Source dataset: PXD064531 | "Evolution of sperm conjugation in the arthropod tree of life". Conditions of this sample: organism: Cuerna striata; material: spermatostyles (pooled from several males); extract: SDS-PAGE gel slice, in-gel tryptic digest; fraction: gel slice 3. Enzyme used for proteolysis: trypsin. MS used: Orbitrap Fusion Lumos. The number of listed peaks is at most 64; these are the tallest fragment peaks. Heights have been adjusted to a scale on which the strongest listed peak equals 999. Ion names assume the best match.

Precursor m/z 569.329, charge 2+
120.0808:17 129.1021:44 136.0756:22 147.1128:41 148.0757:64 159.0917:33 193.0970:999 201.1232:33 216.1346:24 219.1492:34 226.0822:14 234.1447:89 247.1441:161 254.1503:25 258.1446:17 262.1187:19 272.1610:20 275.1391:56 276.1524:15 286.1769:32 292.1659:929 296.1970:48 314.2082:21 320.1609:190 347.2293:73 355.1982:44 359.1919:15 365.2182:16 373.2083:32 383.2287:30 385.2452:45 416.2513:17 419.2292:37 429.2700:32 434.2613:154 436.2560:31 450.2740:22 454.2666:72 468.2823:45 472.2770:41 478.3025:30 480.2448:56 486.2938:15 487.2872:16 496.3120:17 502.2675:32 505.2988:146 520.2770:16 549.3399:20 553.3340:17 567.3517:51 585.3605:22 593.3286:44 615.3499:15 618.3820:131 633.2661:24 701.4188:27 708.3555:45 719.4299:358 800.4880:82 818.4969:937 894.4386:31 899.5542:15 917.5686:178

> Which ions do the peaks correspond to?
y1 +K 147.11
y2 +S 234.14
y3 +L 347.23
y4 +S 434.26
y5 +A 505.30
y6 +L 618.38
y7 +T 719.43
y8 +V 818.50
y9 +V 917.57
b2 +[Carbamidomethyl]-YV 320.16
b3 +V 419.23
b4 +T 520.28
y1-H2O 129.10
y2-H2O 216.13
y4-H2O 416.25
y5-H2O 487.29
y7-H2O 701.42
y8-H2O 800.49
y9-H2O 899.55
b4-H2O 502.27
b5-H2O 615.35
a1 193.10
a2 292.17
internal VT 201.12
internal LAS-H2O 254.15
internal LAS 272.16
internal TLA 286.18
internal VTL-H2O 296.20
internal VTL 314.21
internal ASLS 359.19
internal TLAS 373.21
internal VTLA 385.25
immonium Y 136.08

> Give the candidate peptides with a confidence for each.
[Carbamidomethyl]-YVVTLASLSK - 0.85

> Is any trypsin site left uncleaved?
No missed cleavages.

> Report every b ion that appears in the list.
b2, b3 and b4.